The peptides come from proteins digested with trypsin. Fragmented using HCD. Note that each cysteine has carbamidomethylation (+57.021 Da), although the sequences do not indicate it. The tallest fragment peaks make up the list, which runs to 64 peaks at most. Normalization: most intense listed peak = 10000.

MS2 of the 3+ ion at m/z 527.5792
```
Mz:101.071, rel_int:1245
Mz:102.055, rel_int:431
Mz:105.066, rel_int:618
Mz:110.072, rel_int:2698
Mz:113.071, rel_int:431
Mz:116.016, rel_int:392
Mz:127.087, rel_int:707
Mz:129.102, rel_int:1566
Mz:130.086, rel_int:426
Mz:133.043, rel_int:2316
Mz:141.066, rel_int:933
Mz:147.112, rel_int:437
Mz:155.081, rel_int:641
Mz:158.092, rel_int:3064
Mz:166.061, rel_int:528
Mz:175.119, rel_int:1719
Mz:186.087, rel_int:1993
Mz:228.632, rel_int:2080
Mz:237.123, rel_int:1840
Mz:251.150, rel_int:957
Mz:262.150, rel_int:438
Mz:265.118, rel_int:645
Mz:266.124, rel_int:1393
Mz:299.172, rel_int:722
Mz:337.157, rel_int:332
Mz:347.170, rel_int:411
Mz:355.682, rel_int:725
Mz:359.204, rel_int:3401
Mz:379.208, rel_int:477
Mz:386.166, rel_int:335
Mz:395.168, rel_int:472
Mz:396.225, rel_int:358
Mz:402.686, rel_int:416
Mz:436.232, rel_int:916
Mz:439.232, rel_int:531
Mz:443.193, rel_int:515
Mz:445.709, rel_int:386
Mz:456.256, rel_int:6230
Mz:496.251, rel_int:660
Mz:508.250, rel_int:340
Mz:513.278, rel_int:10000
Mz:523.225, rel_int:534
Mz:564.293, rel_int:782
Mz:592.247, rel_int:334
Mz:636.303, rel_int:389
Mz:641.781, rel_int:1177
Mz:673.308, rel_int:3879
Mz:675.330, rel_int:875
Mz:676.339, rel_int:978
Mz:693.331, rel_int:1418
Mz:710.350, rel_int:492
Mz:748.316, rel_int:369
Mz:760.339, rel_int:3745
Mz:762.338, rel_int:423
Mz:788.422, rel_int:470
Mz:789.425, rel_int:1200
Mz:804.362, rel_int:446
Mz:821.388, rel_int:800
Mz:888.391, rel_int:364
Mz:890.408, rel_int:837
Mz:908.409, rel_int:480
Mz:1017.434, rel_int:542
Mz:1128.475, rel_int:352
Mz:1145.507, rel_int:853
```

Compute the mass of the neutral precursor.
1579.716 Da, where the mass equals 3 times (m/z − 1.00728).

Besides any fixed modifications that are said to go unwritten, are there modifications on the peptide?
No modifications to list.

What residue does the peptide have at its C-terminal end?
Arginine (R)

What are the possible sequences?
- NAIHQEQSCGPPSR - 0.99

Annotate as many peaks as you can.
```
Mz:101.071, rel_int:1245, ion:imm. Q
Mz:102.055, rel_int:431, ion:imm. E
Mz:105.066, rel_int:618, ion:unknown
Mz:110.072, rel_int:2698, ion:imm. H
Mz:113.071, rel_int:431, ion:unknown
Mz:116.016, rel_int:392, ion:unknown
Mz:127.087, rel_int:707, ion:internal GP-CO
Mz:129.102, rel_int:1566, ion:unknown
Mz:130.086, rel_int:426, ion:unknown
Mz:133.043, rel_int:2316, ion:imm. C(cam)
Mz:141.066, rel_int:933, ion:unknown
Mz:147.112, rel_int:437, ion:unknown
Mz:155.081, rel_int:641, ion:internal GP
Mz:158.092, rel_int:3064, ion:a(2)
Mz:166.061, rel_int:528, ion:unknown
Mz:175.119, rel_int:1719, ion:y(1)
Mz:186.087, rel_int:1993, ion:b(2)
Mz:228.632, rel_int:2080, ion:y(4)^2+
Mz:237.123, rel_int:1840, ion:unknown
Mz:251.150, rel_int:957, ion:internal IH
Mz:262.150, rel_int:438, ion:y(2)
Mz:265.118, rel_int:645, ion:unknown
Mz:266.124, rel_int:1393, ion:internal HQ
Mz:299.172, rel_int:722, ion:b(3)
Mz:337.157, rel_int:332, ion:y(6)^2+
Mz:347.170, rel_int:411, ion:b(6)^2+
Mz:355.682, rel_int:725, ion:unknown
Mz:359.204, rel_int:3401, ion:y(3)
Mz:379.208, rel_int:477, ion:internal IHQ
Mz:386.166, rel_int:335, ion:internal QEQ
Mz:395.168, rel_int:472, ion:internal HQE
Mz:396.225, rel_int:358, ion:unknown
Mz:402.686, rel_int:416, ion:b(7)-NH3^2+
Mz:436.232, rel_int:916, ion:b(4)
Mz:439.232, rel_int:531, ion:y(4)-NH3
Mz:443.193, rel_int:515, ion:unknown
Mz:445.709, rel_int:386, ion:b(8)-H2O^2+
Mz:456.256, rel_int:6230, ion:y(4)
Mz:496.251, rel_int:660, ion:y(5)-NH3
Mz:508.250, rel_int:340, ion:internal IHQE
Mz:513.278, rel_int:10000, ion:y(5)
Mz:523.225, rel_int:534, ion:internal HQEQ
Mz:564.293, rel_int:782, ion:b(5)
Mz:592.247, rel_int:334, ion:unknown
Mz:636.303, rel_int:389, ion:unknown
Mz:641.781, rel_int:1177, ion:y(11)^2+
Mz:673.308, rel_int:3879, ion:y(6)
Mz:675.330, rel_int:875, ion:unknown
Mz:676.339, rel_int:978, ion:unknown
Mz:693.331, rel_int:1418, ion:b(6)
Mz:710.350, rel_int:492, ion:unknown
Mz:748.316, rel_int:369, ion:unknown
Mz:760.339, rel_int:3745, ion:y(7)
Mz:762.338, rel_int:423, ion:unknown
Mz:788.422, rel_int:470, ion:unknown
Mz:789.425, rel_int:1200, ion:unknown
Mz:804.362, rel_int:446, ion:b(7)-NH3
Mz:821.388, rel_int:800, ion:b(7)
Mz:888.391, rel_int:364, ion:y(8)
Mz:890.408, rel_int:837, ion:b(8)-H2O
Mz:908.409, rel_int:480, ion:unknown
Mz:1017.434, rel_int:542, ion:y(9)
Mz:1128.475, rel_int:352, ion:y(10)-NH3
Mz:1145.507, rel_int:853, ion:y(10)
```

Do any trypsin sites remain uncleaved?
Zero.